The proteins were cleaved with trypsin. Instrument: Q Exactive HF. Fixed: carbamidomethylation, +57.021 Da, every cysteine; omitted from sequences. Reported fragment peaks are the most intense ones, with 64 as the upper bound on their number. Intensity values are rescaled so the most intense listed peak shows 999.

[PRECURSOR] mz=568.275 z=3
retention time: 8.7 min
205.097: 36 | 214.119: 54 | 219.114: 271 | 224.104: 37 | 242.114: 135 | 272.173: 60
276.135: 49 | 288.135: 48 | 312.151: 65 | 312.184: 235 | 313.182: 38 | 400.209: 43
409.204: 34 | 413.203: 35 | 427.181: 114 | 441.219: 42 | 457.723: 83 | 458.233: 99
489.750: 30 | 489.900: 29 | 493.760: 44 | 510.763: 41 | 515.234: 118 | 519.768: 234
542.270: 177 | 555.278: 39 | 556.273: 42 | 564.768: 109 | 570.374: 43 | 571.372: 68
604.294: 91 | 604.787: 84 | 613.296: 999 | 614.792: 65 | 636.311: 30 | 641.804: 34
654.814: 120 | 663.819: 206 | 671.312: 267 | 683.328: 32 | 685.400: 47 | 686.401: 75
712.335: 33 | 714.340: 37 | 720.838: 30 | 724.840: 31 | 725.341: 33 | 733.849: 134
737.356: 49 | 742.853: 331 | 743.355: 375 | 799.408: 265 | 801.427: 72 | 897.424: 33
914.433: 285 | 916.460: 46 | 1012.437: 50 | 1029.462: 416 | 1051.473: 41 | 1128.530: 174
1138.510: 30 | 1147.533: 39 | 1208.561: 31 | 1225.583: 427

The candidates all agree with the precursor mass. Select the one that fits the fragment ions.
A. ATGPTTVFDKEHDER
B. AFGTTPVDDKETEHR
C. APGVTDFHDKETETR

Answer: B
Matches (b and y ions) = 1 for A, 18 for B and 1 for C.

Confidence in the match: near certain, 99%
Explained peaks: y10++ at 613.30, y10+ at 1225.58, y8+ at 1029.46, y13++ M+1 at 743.36, y13++ at 742.85, y7+ at 914.43, b2+ at 219.11, y5+ at 671.31, y6+ at 799.41, y11++ at 663.82, y4+ at 542.27, y9+ at 1128.53, y13-H2O++ at 733.85, y11-H2O++ at 654.81, y8++ at 515.23, PVDD internal at 427.18, y9++ at 564.77, y10-H2O++ at 604.29, y10-NH3++ at 604.79, y7++ at 457.72, y8-NH3+ at 1012.44, b3+ at 276.14, y6++ at 400.21, y3+ at 441.22, PVDDK internal at 555.28, y12++ at 714.34, FG internal at 205.10, TPVD internal at 413.20, y10-NH3+ at 1208.56